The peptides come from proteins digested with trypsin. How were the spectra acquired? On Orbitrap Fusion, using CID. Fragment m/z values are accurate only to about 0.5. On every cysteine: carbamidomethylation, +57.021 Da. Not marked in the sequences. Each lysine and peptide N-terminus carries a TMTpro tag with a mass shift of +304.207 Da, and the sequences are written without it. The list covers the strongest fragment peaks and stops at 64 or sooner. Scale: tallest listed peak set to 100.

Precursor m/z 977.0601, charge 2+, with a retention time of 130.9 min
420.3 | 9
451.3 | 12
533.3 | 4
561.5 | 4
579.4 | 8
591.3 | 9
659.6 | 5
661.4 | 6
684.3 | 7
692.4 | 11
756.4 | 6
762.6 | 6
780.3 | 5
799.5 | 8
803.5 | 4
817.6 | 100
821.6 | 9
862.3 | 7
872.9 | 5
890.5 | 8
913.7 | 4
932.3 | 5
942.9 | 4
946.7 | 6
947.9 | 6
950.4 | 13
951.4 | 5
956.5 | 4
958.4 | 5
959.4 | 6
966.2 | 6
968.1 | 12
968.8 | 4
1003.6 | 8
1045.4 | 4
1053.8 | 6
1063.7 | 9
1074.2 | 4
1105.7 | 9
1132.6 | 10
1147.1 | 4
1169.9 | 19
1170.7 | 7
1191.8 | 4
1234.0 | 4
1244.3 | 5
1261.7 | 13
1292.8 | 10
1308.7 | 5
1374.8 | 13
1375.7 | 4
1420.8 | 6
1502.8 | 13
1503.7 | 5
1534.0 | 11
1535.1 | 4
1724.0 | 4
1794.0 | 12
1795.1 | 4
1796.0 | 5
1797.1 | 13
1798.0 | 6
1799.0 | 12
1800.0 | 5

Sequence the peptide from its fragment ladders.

The precursor at m/z 977.0601, charge 2+, has a neutral mass of 1952.106 Da.

y-ion ladder, read starting at the C-terminus, from H2O plus a proton (19.018):
y1 451.3: +432.3 = K(+304.21)
y2 579.4: +128.1 = Q
y3 692.4: +113.0 = L/I
y4 821.6: +129.2 = E
y6 1063.7: +242.1 = a gap, perhaps E + L/I, or N + Q
y7 1191.8: +128.1 = Q
y8 1292.8: +101.0 = T
y9 1420.8: +128.0 = Q
y10 1534.0: +113.2 = L/I
Interval from the last y ion to the full peptide (MH+): 419.1 = D with the terminal +304.21

b series, N-terminal end first, starting from the mass of a proton (1.007):
b1 420.3: +419.3 = D with the terminal +304.21
b2 533.3: +113.0 = L/I
b3 661.4: +128.1 = Q
b4 762.6: +101.2 = T
b5 890.5: +127.9 = Q
b6 1003.6: +113.1 = L/I
b7 1132.6: +129.0 = E
b8 1261.7: +129.1 = E
b9 1374.8: +113.1 = L/I
b10 1502.8: +128.0 = Q
Last b -> MH+ - H2O (whole peptide): 432.3 = K(+304.21)

DLQTQLEELQK, calculated mass 1952.108 Da, is the peptide that was matched. The masses do not tell L from I, so that choice is not read from the ladders.

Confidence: 0.99
What each peak is:
* 420.3 = b1
* 451.3 = y1
* 533.3 = b2
* 561.5 = y2-H2O
* 579.4 = y2
* 661.4 = b3
* 692.4 = y3
* 762.6 = b4
* 803.5 = y4-H2O
* 821.6 = y4
* 890.5 = b5
* 968.1 = prec-H2O++
* 1003.6 = b6
* 1063.7 = y6
* 1132.6 = b7
* 1191.8 = y7
* 1261.7 = b8
* 1292.8 = y8
* 1374.8 = b9
* 1375.7 = b9 13C
* 1420.8 = y9
* 1502.8 = b10
* 1503.7 = b10 13C
* 1534.0 = y10
* 1535.1 = y10 13C